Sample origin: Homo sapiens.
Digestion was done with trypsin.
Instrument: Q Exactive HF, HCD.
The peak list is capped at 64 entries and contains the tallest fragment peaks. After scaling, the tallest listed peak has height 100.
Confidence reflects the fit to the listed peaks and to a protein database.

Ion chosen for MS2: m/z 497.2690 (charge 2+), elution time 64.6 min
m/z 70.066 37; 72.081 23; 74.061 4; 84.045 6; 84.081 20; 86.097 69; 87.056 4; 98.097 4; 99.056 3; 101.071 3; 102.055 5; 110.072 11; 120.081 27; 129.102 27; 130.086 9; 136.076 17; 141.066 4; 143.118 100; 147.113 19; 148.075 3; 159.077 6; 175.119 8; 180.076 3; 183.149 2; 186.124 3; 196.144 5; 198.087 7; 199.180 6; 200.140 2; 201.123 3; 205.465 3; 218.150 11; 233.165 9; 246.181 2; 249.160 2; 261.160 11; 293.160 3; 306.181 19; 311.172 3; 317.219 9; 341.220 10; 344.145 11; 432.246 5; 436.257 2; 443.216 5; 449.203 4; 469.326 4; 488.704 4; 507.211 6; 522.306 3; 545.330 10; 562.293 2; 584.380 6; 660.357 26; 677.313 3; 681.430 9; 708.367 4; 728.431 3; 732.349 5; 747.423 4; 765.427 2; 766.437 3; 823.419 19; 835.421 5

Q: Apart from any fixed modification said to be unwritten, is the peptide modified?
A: Yes. Modification entry: carbamidomethylation on the N-terminus.

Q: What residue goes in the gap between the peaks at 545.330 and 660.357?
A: The match is aspartate (D): gap 115.027, residue mass 115.027.

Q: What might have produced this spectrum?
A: (+57.02)-LYDIDVAK
Match confidence: 0.90

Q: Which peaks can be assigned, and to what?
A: 72.08 is V immonium; 84.08 is K-NH3 immonium; 86.10 is L/I immonium; 129.10 is y1-H2O; 130.09 is y1-NH3; 136.08 is Y immonium; 143.12 is a1; 147.11 is y1; 200.14 is y2-H2O; 201.12 is y2-NH3; 218.15 is y2; 306.18 is a2; 317.22 is y3; 344.15 is int(DID); 432.25 is y4; 443.22 is int(DIDV); 449.20 is b3; 507.21 is int(YDID); 545.33 is y5; 562.29 is b4; 660.36 is y6; 677.31 is b5; 823.42 is y7